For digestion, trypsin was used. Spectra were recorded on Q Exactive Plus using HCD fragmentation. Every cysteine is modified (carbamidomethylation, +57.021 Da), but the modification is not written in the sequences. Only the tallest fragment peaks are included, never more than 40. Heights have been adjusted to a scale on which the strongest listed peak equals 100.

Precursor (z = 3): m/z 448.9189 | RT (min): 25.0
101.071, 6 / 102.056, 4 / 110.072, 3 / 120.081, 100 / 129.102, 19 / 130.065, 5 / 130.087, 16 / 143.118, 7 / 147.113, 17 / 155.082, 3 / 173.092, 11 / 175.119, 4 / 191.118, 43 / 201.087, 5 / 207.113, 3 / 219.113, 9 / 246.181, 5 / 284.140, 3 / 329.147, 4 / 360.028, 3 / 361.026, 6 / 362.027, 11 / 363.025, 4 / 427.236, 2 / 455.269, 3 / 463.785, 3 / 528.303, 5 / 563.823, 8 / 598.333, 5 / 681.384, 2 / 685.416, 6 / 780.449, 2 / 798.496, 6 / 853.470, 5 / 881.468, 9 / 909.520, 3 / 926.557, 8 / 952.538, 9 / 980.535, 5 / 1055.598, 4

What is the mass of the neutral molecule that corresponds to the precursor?
Multiplying (m/z − 1.00728) by 3 gives a neutral mass of 1343.735 Da.

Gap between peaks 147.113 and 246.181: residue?
That is a gap of 99.068, so it matches valine (V) (residue mass 99.068).

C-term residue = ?
Lysine, symbol K.

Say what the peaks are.
120.081  immonium F
191.118  a2
129.102  y1-H2O
147.113  y1
130.087  y1-NH3
173.092  internal-AE-CO
219.113  b2
563.823  y9(2+)
926.557  y7
798.496  y6
101.071  immonium Q
685.416  y5
201.087  internal-AE
246.181  y2
528.303  y8(2+)
102.056  immonium E
329.147  internal-AEQ
1055.598  y8
284.140  internal-PW
463.785  y7(2+)
455.269  y7-NH3(2+)

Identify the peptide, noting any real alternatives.
AFAEQIRPWVK - 0.99

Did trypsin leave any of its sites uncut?
No, none.

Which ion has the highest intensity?
The annotation at m/z 120.081 is immonium F, which stands for the immonium ion of phenylalanine.

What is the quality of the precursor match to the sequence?
Error -0.1 ppm vs. calculated m/z 448.9189.

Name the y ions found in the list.
y1, y2, y5, y6, y7, y8 and y9.